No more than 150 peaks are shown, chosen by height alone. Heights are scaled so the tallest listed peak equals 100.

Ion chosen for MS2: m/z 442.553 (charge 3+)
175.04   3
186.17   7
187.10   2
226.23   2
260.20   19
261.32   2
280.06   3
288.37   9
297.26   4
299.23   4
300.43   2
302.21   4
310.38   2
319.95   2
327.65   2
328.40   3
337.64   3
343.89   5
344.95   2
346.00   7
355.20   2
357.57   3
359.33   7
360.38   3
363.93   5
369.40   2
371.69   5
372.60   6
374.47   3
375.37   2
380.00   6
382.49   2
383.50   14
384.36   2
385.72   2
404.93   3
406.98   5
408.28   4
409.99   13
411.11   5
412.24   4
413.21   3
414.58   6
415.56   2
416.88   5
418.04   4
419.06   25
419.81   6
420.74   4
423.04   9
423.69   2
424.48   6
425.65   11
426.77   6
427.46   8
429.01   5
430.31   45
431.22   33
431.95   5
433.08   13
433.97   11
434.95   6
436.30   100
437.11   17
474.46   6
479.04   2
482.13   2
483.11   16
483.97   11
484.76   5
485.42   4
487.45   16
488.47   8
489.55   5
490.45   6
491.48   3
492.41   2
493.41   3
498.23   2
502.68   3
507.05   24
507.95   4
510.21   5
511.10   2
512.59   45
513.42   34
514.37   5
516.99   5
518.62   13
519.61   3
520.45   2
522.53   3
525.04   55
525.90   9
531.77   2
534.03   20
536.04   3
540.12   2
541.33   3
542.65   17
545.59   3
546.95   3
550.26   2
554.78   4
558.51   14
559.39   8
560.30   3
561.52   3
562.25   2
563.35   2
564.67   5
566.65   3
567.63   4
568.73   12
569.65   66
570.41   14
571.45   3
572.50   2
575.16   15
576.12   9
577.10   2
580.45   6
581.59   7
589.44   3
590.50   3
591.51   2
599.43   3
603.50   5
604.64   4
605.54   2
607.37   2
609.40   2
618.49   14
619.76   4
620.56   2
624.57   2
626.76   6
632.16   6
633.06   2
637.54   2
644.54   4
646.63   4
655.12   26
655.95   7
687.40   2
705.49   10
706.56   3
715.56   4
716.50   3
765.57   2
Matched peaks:
* 260.20 = y2
* 618.49 = y5
* 705.49 = y6
* 409.99 = y7^2
* 507.05 = y9^2
* 542.65 = y10^2
* 419.06 = b8^2
* 534.03 = b10^2 or y10-NH3^2
* 706.56 = y6 iso1
What it could be: {"QNAGHISENDLK": "very likely, 90%"}
PTMs: none
Calculated mass: 1324.6371 Da
Share of listed intensity explained: 12%
Neutral mass: 1324.637 Da
Residues whose order the peaks leave open: Q1-N2, G4-H5, N9-D10, L11-K12

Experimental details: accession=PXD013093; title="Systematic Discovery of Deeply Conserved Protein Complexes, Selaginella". Sample species: Selaginella moellendorffii. Recorded for this sample: run type: fraction series; material: green tissue; extract: native protein extract, size exclusion chromatography; fraction: SEC fraction 05. Digestion of the proteins employed trypsin. Run on Orbitrap Fusion Lumos. MS2 resolution: low (0.5 m/z tolerance).